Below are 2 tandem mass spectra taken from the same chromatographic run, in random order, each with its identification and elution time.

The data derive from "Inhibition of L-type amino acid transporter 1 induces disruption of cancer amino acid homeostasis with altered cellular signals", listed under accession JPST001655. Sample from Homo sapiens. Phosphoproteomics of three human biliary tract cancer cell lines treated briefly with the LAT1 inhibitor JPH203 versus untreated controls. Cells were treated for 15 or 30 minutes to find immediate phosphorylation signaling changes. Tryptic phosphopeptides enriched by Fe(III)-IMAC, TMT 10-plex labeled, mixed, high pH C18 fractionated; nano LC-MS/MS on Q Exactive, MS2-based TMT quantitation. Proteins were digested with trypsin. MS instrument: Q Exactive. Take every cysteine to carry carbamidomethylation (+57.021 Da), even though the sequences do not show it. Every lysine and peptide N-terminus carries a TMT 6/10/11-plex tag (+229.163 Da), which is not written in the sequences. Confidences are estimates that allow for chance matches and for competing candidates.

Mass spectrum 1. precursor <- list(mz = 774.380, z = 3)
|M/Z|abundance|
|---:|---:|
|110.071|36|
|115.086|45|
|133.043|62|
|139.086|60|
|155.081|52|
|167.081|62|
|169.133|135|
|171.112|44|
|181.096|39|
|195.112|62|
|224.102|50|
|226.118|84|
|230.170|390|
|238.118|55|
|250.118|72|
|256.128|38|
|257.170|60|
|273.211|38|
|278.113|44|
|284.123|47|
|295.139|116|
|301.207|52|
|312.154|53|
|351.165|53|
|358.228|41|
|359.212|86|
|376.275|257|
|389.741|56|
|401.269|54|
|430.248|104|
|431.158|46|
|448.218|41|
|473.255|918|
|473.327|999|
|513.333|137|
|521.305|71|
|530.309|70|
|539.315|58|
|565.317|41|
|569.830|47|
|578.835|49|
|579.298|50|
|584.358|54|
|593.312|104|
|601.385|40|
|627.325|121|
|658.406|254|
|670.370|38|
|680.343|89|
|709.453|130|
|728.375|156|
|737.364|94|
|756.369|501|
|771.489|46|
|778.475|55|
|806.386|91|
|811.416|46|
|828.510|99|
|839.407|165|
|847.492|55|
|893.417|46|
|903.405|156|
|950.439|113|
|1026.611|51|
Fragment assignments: y1 (376.275), y2 (473.327), y3 (601.385), y4 (658.406), y5 (771.489), y6 (828.510), y8 (1026.611), b1 (301.207), b2 (358.228), b3 (473.255), b5 (627.325), b6 (756.369), b7 (903.405), y3-NH3 (584.358), b7-CH4SO (839.407), a1 (273.211), a6 (728.375), internal PG (155.081), internal GL (171.112), internal PQ (226.118), internal PTG-H2O (238.118), internal PTG (256.128), internal PGE (284.123), internal PGEM[Oxidation] (431.158), tag ion (230.170)
Peptide call: AGDPGEM[Oxidation]PQS[Phospho]PTGLGQPK
Match confidence: 0.98
tR = 55.7 min

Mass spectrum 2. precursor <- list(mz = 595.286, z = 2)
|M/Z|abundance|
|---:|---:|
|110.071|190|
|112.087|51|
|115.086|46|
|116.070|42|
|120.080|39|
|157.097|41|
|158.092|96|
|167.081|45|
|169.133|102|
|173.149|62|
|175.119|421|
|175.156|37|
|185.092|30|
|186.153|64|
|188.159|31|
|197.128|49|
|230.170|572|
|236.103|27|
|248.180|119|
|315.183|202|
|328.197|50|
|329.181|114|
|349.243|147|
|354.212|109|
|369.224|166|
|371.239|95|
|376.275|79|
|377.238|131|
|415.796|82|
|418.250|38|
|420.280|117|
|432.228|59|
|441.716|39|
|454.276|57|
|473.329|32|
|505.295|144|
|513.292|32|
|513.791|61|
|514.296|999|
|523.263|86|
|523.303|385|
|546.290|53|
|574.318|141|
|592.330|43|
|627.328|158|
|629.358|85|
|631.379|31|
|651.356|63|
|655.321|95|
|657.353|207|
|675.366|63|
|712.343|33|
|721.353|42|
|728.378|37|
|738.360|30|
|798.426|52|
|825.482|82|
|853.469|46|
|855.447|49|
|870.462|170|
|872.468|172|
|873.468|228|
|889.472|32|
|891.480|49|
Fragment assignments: y1 (175.119), y3 (371.239), b1 (377.238), b2 (505.295), y1-NH3 (158.092), y3-NH3 (354.212), y4-CH4SO (454.276), b3-H3PO4 (574.318), b4-H3PO4 (721.353), a1 (349.243), parent-H3PO4++ (546.290), imm(R-NH3) (112.087), imm(F) (120.080), tag ion (230.170)
Peptide call: FQS[Phospho]M[Oxidation]PVR
Match confidence: 0.99
tR = 48.0 min